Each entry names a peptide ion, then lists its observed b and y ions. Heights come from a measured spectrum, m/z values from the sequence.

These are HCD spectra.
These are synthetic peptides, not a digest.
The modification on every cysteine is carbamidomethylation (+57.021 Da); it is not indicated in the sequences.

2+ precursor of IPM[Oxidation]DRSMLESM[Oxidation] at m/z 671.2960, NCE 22
166.053 (173) <y1>
211.144 (29) <b2>
253.085 (352) <y2>
358.180 (6) <b3>
382.128 (79) <y3>
424.194 (6) <b7^2>
473.206 (16) <b4>
480.736 (6) <b8^2>
495.212 (55) <y4>
545.257 (69) <b9^2>
566.228 (35) <y9^2>
588.773 (67) <b10^2>
614.754 (999) <y10^2>
626.252 (17) <y5>
629.308 (20) <b5>
713.284 (9) <y6>
716.340 (14) <b6>
847.380 (88) <b7>
869.386 (25) <y7>
960.464 (170) <b8>
984.412 (29) <y8>
1089.507 (296) <b9>
1131.448 (68) <y9>
1176.539 (130) <b10>
1228.501 (48) <y10>

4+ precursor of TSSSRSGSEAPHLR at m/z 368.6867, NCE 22
175.119 (17) <y1>
189.087 (89) <b2>
213.135 (28) <y3^2>
261.661 (254) <y4^2>
288.203 (34) <y2>
297.180 (90) <y5^2>
332.156 (10) <b7^2>
361.701 (8) <y6^2>
370.532 (9) <y10^3>
375.672 (11) <b8^2>
399.543 (83) <y11^3>
405.217 (10) <y7^2>
425.262 (81) <y3>
428.553 (999) <y12^3>
433.728 (8) <y8^2>
440.194 (4) <b9^2>
457.564 (905) <y13^3>
475.712 (2) <b10^2>
477.244 (9) <y9^2>
522.315 (296) <y4>
555.294 (5) <y10^2>
593.352 (35) <y5>
598.810 (34) <y11^2>
642.326 (22) <y12^2>
663.306 (5) <b7>
722.394 (6) <y6>
750.338 (5) <b8>
879.380 (2) <b9>

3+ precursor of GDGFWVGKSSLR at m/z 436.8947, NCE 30
173.056 (263) <b2>
175.119 (106) <y1>
230.077 (52) <b3>
288.203 (42) <y2>
295.685 (43) <y5^2>
324.195 (177) <y6^2>
373.730 (286) <y7^2>
375.235 (72) <y3>
462.267 (406) <y4>
466.769 (506) <y8^2>
540.303 (157) <y9^2>
568.814 (456) <y10^2>
590.362 (98) <y5>
626.328 (24) <y11^2>
647.383 (999) <y6>
746.452 (417) <y7>
932.531 (79) <y8>

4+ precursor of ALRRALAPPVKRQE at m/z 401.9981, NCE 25
148.060 (14) <y1>
185.128 (4) <b2>
249.169 (19) <b4^2>
251.501 (5) <b7^3>
276.119 (3) <y2>
280.661 (29) <y4^2>
283.852 (34) <b8^3>
284.688 (3) <b5^2>
285.168 (2) <y7^3>
316.203 (4) <b9^3>
341.230 (13) <b3>
349.226 (1) <b10^3>
376.748 (999) <b7^2>
378.722 (10) <y6^2>
422.254 (3) <y11^3>
425.275 (88) <b8^2>
427.248 (43) <y7^2>
432.220 (78) <y3>
443.958 (31) <b12^3>
462.767 (12) <y8^2>
473.801 (19) <b9^2>
486.644 (23) <b13^3>
519.309 (5) <y9^2>
523.335 (66) <b10^2>
554.827 (8) <y10^2>
560.315 (199) <y4>
587.383 (3) <b11^2>
659.383 (40) <y5>
756.436 (17) <y6>

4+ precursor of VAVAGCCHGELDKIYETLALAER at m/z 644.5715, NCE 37
171.113 (999) <b2>
175.119 (271) <y1>
270.181 (122) <b3>
304.162 (46) <y2>
341.218 (17) <b4>
375.199 (160) <y3>
488.283 (221) <y4>
559.320 (530) <y5>
653.872 (21) <y11^2>
672.404 (326) <y6>
745.689 (27) <y19^3>
769.368 (36) <y20^3>
773.452 (588) <y7>
802.391 (16) <y21^3>
826.070 (15) <y22^3>
860.959 (39) <y15^2>
902.494 (568) <y8>
929.489 (40) <y16^2>
1009.504 (23) <y17^2>
1065.557 (982) <y9>
1118.030 (63) <y19^2>
1153.549 (63) <y20^2>
1178.642 (189) <y10>
1306.737 (41) <y11>
1421.763 (33) <y12>
1720.912 (20) <y15>

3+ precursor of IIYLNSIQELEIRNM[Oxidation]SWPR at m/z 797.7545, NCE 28
175.119 (6) <y1>
227.175 (318) <b2>
272.172 (13) <y2>
390.239 (184) <b3>
458.251 (5) <y3>
481.735 (10) <y7^2>
503.323 (23) <b4>
538.277 (28) <y8^2>
602.798 (25) <y9^2>
617.366 (7) <b5>
659.340 (39) <y10^2>
704.398 (8) <b6>
723.862 (47) <y11^2>
787.891 (171) <y12^2>
806.361 (6) <y6>
844.433 (104) <y13^2>
887.949 (217) <y14^2>
944.970 (625) <y15^2>
1001.512 (355) <y16^2>
1075.547 (46) <y8>
1083.044 (999) <y17^2>
1139.586 (67) <y18^2>

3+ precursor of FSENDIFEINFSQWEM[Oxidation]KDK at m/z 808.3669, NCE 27
147.113 (125) <y1>
235.108 (356) <b2>
262.140 (95) <y2>
478.193 (57) <b4>
537.270 (181) <y4>
593.220 (151) <b5>
607.779 (64) <y9^2>
664.801 (257) <y10^2>
666.313 (157) <y5>
706.304 (86) <b6>
721.343 (227) <y11^2>
785.864 (218) <y12^2>
852.392 (167) <y6>
859.398 (999) <y13^2>
915.940 (302) <y14^2>
973.454 (290) <y15^2>
1030.475 (413) <y16^2>
1067.483 (276) <y8>
1094.996 (357) <y17^2>
1095.499 (557) <b9>
1138.512 (389) <y18^2>
1214.551 (126) <y9>
1328.594 (198) <y10>

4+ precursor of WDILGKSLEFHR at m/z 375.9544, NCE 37
156.593 (150) <y2^2>
175.119 (885) <y1>
230.127 (64) <y3^2>
302.114 (135) <b2>
312.178 (499) <y2>
351.190 (22) <y5^2>
394.706 (28) <y6^2>
458.754 (38) <y7^2>
459.246 (637) <y3>
487.264 (52) <y8^2>
588.289 (600) <y4>
701.373 (313) <y5>
788.405 (999) <y6>
800.430 (19) <b7>
973.521 (86) <y8>

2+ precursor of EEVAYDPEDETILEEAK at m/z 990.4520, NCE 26
147.113 (14) <y1>
218.150 (44) <y2>
259.092 (319) <b2>
347.193 (65) <y3>
358.161 (301) <b3>
429.198 (303) <b4>
476.235 (87) <y4>
589.319 (126) <y5>
592.261 (144) <b5>
637.312 (175) <y11^2>
694.825 (49) <y12^2>
702.403 (29) <y6>
707.288 (188) <b6>
776.357 (20) <y13^2>
803.451 (56) <y7>
811.875 (48) <y14^2>
861.409 (72) <y15^2>
932.494 (46) <y8>
1047.520 (52) <y9>
1176.563 (26) <y10>
1273.616 (999) <y11>
1388.643 (620) <y12>
1391.585 (7) <b12>
1551.706 (249) <y13>
1622.743 (138) <y14>
1721.812 (7) <y15>

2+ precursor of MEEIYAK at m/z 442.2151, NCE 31
147.113 (411) <y1>
218.150 (704) <y2>
261.090 (445) <b2>
381.213 (999) <y3>
390.133 (191) <b3>
494.297 (377) <y4>
503.217 (27) <b4>
623.340 (706) <y5>
752.383 (881) <y6>

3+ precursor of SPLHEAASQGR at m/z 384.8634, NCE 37
175.119 (508) <y1>
185.092 (156) <b2>
232.140 (625) <y2>
282.642 (62) <b5^2>
298.176 (30) <b3>
360.199 (450) <y3>
428.207 (269) <y8^2>
435.235 (210) <b4>
447.231 (999) <y4>
518.268 (538) <y5>
564.278 (126) <b5>
589.305 (737) <y6>
635.315 (47) <b6>
718.348 (731) <y7>
855.407 (115) <y8>

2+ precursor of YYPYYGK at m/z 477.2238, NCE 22
147.113 (3) <y1>
204.134 (8) <y2>
314.160 (183) <y5^2>
327.134 (193) <b2>
367.198 (49) <y3>
395.692 (18) <y6^2>
424.187 (22) <b3>
530.261 (23) <y4>
587.250 (1) <b4>
627.314 (999) <y5>
790.377 (31) <y6>